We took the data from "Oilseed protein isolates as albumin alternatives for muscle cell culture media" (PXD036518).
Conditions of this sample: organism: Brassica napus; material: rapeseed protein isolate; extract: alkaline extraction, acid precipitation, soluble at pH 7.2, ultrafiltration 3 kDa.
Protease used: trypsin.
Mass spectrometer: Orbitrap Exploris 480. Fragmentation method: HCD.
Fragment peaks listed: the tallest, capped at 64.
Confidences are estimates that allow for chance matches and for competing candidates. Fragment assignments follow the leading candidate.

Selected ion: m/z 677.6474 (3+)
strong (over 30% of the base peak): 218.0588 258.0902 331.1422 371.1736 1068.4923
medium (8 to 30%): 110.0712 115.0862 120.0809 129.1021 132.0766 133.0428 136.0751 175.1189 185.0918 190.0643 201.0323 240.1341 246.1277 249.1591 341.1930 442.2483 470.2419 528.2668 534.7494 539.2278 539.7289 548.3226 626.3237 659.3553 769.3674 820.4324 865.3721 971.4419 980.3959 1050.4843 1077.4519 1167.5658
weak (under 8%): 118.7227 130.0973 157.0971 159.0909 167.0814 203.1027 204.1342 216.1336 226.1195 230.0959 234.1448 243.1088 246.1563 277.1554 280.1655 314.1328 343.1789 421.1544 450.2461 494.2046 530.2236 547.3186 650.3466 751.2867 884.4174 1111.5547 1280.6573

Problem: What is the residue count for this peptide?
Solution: Its length is 18 residues.

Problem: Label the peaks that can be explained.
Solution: 204.1342 = y2; 341.1930 = y3; 626.3237 = y6; 884.4174 = y8; 971.4419 = y9; 1068.4923 = y10; 534.7494 = y10^2; 1167.5658 = y11; 1280.6573 = y12; 769.3674 = y14^2; 218.0588 = b2; 331.1422 = b3; 494.2046 = b4; 751.2867 = b6; 129.1021 = y1-H2O; 1050.4843 = y10-H2O; 190.0643 = a2; 157.0971 = internal PS-CO; 167.0814 = internal PS-H2O; 185.0918 = internal PS; 230.0959 = internal PC[Carbamidomethyl]-CO; 249.1591 = internal LY-CO; 258.0902 = internal PC[Carbamidomethyl]; 277.1554 = internal LY; 314.1328 = internal PSE; 371.1736 = internal PC[Carbamidomethyl]I; 421.1544 = internal YPC[Carbamidomethyl]; 470.2419 = internal PC[Carbamidomethyl]IV; 110.0712 = immonium H; 133.0428 = immonium C(cam); 136.0751 = immonium Y

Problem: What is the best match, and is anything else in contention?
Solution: GC[Carbamidomethyl]LYPC[Carbamidomethyl]IVPSEEGEVHGK
Certainty: 0.99

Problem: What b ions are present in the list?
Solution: b2, b3, b4 and b6.

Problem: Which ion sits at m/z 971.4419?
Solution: m/z 971.4419 = y9; the last 9 residues (SEEGEVHGK), charge 1+.

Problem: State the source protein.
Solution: Putative gamma-glutamylcyclotransferase (BnaC06g12680D, A0A078FBA0, Brassica napus), residues 48 to 65 (not unique: other genes encoding it, 2).